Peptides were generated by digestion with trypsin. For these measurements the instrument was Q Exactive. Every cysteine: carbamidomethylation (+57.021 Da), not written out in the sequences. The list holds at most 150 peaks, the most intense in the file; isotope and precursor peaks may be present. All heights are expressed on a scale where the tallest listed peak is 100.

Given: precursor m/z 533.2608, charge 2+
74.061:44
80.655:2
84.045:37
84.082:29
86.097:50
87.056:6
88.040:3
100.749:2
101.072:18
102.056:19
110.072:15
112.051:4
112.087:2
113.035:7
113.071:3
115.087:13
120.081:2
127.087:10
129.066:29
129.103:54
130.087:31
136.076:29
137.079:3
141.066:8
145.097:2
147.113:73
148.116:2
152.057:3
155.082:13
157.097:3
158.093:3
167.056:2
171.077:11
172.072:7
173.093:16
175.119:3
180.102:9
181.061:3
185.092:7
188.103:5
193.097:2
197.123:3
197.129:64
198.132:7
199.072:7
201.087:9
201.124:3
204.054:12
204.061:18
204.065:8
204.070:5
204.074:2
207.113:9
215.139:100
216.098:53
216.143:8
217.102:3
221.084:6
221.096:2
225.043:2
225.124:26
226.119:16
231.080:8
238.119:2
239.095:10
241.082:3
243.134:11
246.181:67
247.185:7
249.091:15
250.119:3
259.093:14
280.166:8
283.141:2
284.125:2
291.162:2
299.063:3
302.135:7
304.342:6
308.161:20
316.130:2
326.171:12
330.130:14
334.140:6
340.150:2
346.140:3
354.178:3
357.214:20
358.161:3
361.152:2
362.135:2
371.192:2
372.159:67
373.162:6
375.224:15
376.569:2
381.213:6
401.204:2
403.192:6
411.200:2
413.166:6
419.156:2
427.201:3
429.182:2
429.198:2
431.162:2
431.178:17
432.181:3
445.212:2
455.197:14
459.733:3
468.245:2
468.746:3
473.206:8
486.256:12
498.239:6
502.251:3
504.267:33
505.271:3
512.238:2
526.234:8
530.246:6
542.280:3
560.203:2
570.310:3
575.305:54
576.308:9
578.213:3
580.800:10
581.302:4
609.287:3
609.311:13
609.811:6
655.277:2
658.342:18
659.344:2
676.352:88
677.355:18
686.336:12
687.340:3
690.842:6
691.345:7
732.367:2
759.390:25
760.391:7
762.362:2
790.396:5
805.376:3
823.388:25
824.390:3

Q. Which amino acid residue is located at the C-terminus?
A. The residue is lysine (K).

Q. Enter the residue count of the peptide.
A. Number of residues: 9.

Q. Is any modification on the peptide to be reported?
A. Yes. Reportable: oxidation on M3.

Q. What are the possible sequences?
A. ELM[Oxidation]TAEEVK - 99%

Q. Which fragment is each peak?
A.
mz,ion
74.061,T immonium
84.045,E-H2O immonium
84.082,K-NH3 immonium
86.097,L/I immonium
102.056,a1
129.103,y1-H2O
130.087,y1-NH3
145.097,int(TA-CO)
147.113,y1
148.116,y1 M+1
155.082,int(TA-H2O)
173.093,int(TA)
201.087,int(AE)
215.139,a2
216.143,a2 M+1
221.096,int(M[Oxidation]T-CO)
225.124,b2-H2O
231.080,int(M[Oxidation]T-H2O)
241.082,int(EE-H2O)
243.134,b2
246.181,y2
247.185,y2 M+1
249.091,int(M[Oxidation]T)
259.093,int(EE)
284.125,int(TAE-H2O)
302.135,int(TAE)
326.171,b3-CH4SO
330.130,int(AEE)
340.150,int(EEV-H2O)
357.214,y3-H2O
358.161,int(EEV)
372.159,b3-H2O
373.162,b3-H2O M+1
375.224,y3
403.192,y7-H2O++
429.198,int(AEEV)
431.178,int(TAEE)
432.181,int(TAEE) M+1
459.733,y8-H2O++
473.206,b4-H2O
486.256,y4-H2O
504.267,y4
505.271,y4 M+1
575.305,y5
576.308,y5 M+1
658.342,y6-H2O
659.344,y6-H2O M+1
676.352,y6
677.355,y6 M+1
759.390,y7-CH4SO
760.391,y7-CH4SO M+1
805.376,y7-H2O
823.388,y7
824.390,y7 M+1